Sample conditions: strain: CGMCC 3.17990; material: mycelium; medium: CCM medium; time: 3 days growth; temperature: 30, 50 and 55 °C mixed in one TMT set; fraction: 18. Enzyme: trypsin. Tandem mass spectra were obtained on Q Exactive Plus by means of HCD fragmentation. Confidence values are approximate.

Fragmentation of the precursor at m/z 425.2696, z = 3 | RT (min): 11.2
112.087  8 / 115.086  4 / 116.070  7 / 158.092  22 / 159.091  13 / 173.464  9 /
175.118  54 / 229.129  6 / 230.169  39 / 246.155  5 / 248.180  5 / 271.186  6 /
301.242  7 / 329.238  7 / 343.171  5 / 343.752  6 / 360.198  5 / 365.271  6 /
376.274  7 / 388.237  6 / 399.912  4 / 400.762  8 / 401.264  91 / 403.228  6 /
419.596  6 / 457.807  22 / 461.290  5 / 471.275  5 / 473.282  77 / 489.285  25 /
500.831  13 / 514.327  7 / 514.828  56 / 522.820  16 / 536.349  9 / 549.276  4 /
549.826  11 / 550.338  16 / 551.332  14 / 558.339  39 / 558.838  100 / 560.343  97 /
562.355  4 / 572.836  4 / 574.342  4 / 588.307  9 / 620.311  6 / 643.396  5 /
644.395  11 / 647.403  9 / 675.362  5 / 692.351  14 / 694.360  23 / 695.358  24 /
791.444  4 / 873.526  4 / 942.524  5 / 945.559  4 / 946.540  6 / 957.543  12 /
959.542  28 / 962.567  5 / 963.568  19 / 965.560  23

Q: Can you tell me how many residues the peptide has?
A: 7 amino acid residues.

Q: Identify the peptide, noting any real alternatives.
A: [+229.1629]-VK[+229.1629]DLNAR
Est. probability: 99%
Could also be: n/a

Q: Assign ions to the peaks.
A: y1 (175.118) | y2 (246.155) | y3 (360.198) | y4 (473.282) | y5 (588.307) | y6 (945.559) | b1 (329.238) | b2++ (343.752) | b3++ (401.264) | b4++ (457.807) | b5++ (514.828) | y1-NH3 (158.092) | y2-NH3 (229.129) | y3-NH3 (343.171) | a1 (301.242) | precursor-NH3+++ (419.596) | Imm-R-NH3 (112.087) | whole tag (230.169)

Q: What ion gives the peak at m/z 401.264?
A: m/z 401.264 = b3++; the first 3 residues (VKD), charge 2+.

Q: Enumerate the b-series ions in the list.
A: b1, b2, b3, b4 and b5.

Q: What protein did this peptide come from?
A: GOLD domain-containing protein (CTHT_0045130, G0S9A5, Chaetomium thermophilum), residues 152 to 158.

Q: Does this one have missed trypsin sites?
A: 1 (after K2).